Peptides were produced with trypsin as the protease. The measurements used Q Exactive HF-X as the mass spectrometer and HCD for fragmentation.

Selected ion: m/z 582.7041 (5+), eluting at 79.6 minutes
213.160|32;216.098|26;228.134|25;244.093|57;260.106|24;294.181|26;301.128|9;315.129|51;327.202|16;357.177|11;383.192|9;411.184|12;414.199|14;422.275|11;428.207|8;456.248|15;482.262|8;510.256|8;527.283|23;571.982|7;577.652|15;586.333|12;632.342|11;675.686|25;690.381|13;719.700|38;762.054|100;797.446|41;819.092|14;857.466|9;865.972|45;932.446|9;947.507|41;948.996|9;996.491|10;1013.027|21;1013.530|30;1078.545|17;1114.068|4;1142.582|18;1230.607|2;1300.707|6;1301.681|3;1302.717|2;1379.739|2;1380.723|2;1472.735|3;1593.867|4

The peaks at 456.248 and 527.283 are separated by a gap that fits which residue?
The difference is 71.035, which corresponds to alanine (A), residue mass 71.037.

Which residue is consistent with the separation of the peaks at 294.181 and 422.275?
The difference is 128.094, which corresponds to lysine (K), residue mass 128.095.

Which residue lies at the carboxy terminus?
K (lysine).

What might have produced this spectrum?
VLNEAVGAMMYHTITLTREDLEKFK
Certainty: firm
Could also be: none

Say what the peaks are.
762.054 y19^3, 244.093 int NE, 315.129 int NEA, 865.972 y14^2, 797.446 y13^2, 947.507 y15^2, 213.160 b2, 1013.530 y16^2 isotope, 294.181 y2, 216.098 int NE-CO, 675.686 y16^3, 228.134 int LN, 260.106 int GAM, 527.283 b5, 1013.027 y16^2, 1142.582 y19^2, 1078.545 y17^2, 327.202 b3, 456.248 b4, 577.652 y14^3, 414.199 int NEAV, 690.381 y11^2, 422.275 y3, 357.177 int LNE, 857.466 y14-NH3^2, 301.128 int YH, 510.256 b5-NH3, 1114.068 y18^2

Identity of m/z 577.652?
Peak at m/z 577.652, assigned y14^3: the last 14 residues (HTITLTREDLEKFK), charge 3+.

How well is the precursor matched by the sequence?
The m/z calculates to 582.7038, so the error is +0.5 ppm.